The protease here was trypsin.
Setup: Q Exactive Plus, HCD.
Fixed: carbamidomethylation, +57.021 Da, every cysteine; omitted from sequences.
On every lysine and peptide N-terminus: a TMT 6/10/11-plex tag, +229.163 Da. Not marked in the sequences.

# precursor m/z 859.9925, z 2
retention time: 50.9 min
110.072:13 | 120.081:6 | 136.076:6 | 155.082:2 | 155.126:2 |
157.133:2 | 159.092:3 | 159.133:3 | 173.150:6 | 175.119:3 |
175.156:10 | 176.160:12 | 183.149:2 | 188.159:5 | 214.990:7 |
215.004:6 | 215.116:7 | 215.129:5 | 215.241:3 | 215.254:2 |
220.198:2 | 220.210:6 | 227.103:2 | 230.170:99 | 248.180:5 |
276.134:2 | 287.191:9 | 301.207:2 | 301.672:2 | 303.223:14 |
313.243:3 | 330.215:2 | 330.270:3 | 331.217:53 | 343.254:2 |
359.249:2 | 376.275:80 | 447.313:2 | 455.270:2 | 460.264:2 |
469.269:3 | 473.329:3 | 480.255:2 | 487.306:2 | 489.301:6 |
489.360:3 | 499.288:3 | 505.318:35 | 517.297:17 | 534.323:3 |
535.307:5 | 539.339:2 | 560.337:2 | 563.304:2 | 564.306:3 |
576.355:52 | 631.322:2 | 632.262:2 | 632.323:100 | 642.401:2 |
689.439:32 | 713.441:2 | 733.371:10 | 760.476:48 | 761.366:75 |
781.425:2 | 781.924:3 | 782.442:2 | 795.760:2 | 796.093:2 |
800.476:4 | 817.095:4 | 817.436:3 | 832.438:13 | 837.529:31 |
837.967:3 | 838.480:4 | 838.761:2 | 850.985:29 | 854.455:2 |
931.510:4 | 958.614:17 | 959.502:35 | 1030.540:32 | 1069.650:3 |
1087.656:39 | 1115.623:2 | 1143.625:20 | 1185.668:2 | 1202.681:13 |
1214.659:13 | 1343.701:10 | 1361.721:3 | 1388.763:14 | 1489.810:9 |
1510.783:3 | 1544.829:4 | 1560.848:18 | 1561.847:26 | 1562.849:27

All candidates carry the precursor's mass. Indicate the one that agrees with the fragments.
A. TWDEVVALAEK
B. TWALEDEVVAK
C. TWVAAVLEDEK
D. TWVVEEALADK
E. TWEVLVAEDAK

Answer: A
Series b and y, matched ions: 18 for A, 7 for B, 8 for C, 6 for D and 7 for E.

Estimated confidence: 99%
Fragment annotation: 159.09 = immonium W | 230.17 = intact tag | 303.22 = a1 | 331.22 = b1 | 359.25 = y1-NH3 | 376.28 = y1 | 487.31 = y2-H2O | 489.30 = a2 | 499.29 = b2-H2O | 505.32 = y2 | 517.30 = b2 | 576.36 = y3 | 632.32 = b3 | 689.44 = y4 | 733.37 = a4 | 760.48 = y5 | 761.37 = b4 | 850.99 = precursor-H2O++ | 931.51 = a6 | 958.61 = y7 | 959.50 = b6 | 1030.54 = b7 | 1069.65 = y8-H2O | 1087.66 = y8 | 1115.62 = a8 | 1143.63 = b8 | 1202.68 = y9 | 1214.66 = b9 | 1343.70 = b10 | 1388.76 = y10